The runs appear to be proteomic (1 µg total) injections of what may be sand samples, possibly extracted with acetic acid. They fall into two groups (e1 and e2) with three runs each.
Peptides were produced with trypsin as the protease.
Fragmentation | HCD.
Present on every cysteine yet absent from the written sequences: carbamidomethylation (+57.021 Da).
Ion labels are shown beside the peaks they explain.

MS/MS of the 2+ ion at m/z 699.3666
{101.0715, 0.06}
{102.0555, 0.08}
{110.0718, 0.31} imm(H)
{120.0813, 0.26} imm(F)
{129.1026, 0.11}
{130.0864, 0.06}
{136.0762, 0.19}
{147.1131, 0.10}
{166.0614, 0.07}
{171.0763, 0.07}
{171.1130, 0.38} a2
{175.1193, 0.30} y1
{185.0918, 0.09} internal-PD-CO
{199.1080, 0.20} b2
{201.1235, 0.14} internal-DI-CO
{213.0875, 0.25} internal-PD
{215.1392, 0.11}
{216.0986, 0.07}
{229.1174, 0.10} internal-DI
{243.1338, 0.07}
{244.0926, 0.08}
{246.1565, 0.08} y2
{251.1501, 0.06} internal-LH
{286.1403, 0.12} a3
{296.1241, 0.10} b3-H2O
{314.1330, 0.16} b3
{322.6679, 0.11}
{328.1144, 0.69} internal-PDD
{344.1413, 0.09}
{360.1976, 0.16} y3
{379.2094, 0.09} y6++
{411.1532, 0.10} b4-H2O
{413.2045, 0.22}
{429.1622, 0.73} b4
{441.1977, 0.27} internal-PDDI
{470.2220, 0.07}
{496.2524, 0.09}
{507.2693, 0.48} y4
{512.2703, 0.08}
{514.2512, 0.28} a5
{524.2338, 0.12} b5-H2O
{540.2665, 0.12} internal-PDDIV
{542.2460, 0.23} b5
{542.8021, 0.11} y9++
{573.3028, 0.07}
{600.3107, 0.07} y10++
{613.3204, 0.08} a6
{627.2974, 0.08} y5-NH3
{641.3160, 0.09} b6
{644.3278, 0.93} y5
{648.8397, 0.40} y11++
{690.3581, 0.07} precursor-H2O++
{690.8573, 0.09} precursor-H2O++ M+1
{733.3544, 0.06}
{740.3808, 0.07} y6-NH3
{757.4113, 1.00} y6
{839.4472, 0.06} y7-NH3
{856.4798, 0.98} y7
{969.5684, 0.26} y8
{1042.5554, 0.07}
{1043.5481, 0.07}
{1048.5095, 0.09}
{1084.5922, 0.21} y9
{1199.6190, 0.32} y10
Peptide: TPDDIVLHFNAR
Confidence: high, 99%
Mods: none
Formula: C62H96N18O19
Monoisotopic mass: 1396.7099 Da
Explained intensity: 83%
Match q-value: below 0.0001